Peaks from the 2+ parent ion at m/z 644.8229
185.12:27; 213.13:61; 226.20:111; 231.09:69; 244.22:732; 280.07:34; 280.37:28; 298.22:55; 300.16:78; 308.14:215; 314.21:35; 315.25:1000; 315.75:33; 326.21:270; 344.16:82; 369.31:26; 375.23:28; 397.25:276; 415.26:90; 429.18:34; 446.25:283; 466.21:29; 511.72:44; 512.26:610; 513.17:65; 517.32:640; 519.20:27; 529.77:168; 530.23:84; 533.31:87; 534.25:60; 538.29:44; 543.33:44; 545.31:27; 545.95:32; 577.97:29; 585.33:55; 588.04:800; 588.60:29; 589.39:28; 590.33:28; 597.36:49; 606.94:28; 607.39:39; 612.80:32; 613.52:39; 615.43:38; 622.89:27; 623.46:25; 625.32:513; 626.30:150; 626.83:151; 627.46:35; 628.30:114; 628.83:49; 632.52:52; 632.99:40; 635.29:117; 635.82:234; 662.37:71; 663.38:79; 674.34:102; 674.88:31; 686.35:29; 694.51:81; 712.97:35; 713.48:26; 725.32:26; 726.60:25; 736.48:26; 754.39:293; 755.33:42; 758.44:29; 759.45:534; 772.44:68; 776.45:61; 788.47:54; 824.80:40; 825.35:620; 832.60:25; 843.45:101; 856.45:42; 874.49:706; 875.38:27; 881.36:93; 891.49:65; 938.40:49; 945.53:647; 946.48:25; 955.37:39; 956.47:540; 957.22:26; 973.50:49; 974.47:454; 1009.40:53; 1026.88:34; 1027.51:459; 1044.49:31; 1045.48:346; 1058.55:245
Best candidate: ETIADLEAMAPK, near certain
Elemental formula: C55H93N13O20S | Explained intensity: 69% | Bonds covered: 8 of 11 | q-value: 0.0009 | From protein: Chloroplast light harvesting protein (AB1Y20_004075, A0AB34J8U7) | Location: 31-42 | Species: Prymnesium parvum | Observed mass: 1287.631 Da | Residues the ladder does not order: E1-T2, L6-E7, P11-K12
Fragment annotation:
| m/z | ion |
|---|---|
| 244.22 | y2 |
| 315.25 | y3 |
| 446.25 | y4 |
| 517.32 | y5 |
| 759.45 | y7 |
| 874.49 | y8 |
| 945.53 | y9 |
| 1058.55 | y10 |
| 529.77 | y10++ |
| 231.09 | b2 |
| 344.16 | b3 |
| 415.26 | b4 |
| 530.23 | b5 |
| 772.44 | b7 |
| 843.45 | b8 |
| 974.47 | b9 |
| 1045.48 | b10 |
| 226.20 | y2-H2O |
| 298.22 | y3-NH3 |
| 628.30 | y6-H2O |
| 856.45 | y8-H2O |
| 213.13 | b2-H2O |
| 326.21 | b3-H2O |
| 397.25 | b4-H2O |
| 512.26 | b5-H2O |
| 625.32 | b6-H2O |
| 754.39 | b7-H2O |
| 956.47 | b9-H2O |
| 1027.51 | b10-H2O |
| 635.82 | p-H2O++ |
| 513.17 | b5-H2O isotope |
| 626.30 | b6-H2O isotope |
| 755.33 | b7-H2O isotope |
| 875.38 | y8 isotope |

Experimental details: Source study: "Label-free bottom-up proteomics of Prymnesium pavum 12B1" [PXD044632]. The analysed material came from Prymnesium parvum. Sample details: strain: 12B1; material: lyophilized cell pellet; extract: tryptic peptides (urea/SDS lysate). Digested with trypsin. Instrument and fragmentation method: Orbitrap Fusion, CID. Fragment masses are of low resolution, good to about 0.5 m/z.